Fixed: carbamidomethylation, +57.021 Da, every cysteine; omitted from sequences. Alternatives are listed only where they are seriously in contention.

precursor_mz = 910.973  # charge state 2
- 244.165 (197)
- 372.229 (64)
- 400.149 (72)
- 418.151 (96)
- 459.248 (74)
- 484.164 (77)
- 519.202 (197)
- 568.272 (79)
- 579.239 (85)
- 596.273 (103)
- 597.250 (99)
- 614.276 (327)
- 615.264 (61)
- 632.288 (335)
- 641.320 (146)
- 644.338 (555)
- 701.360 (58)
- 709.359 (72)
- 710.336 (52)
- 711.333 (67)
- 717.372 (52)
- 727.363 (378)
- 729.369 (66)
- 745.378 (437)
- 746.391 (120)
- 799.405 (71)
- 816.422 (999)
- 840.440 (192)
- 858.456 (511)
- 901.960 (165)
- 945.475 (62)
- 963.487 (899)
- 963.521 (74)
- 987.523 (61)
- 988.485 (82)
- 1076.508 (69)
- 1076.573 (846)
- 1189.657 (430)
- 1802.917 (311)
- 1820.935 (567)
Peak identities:
244.165: y2 +PK
372.229: y4 +GA
459.248: y5 +S
644.338: y7 +GQ
816.422: y9 +AT
963.487: y10 +F
1189.657: y12 +LL
418.151: b4
519.202: b5 +T
632.288: b6 +L
745.378: b7 +L
858.456: b8 +L
1076.573: b10 +FA
799.405: y9-NH3
945.475: y10-H2O
400.149: b4-H2O
614.276: b6-H2O
615.264: b6-NH3
727.363: b7-H2O
840.440: b8-H2O
987.523: b9-H2O
988.485: b9-NH3
717.372: a7
901.960: p-H2O²⁺
1820.935: p
Best match: STNDTLLLFATGQSGAPK [firm, 99%]
Modified residues: none | Molecular formula: C79H129N21O28 | Monoisotopic mass: 1819.9316 Da | Matched intensity: 84% | Bonds covered: 11 of 17 | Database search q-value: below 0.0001 | Source protein: Arginine biosynthesis bifunctional protein ArgJ (argJ, Q9A3Y4) | Residues: 226-243 | Taxon: Caulobacter vibrioides | Observed mass: 1819.931 Da | Stretches of unproven order: S1-D4, G12-Q13, G15-A16, P17-K18

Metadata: The sample was taken from Caulobacter vibrioides NA1000. Conditions of this sample: strain: NA1000; medium: PYE. enzyme=trypsin. Instrument for these spectra: timsTOF Pro.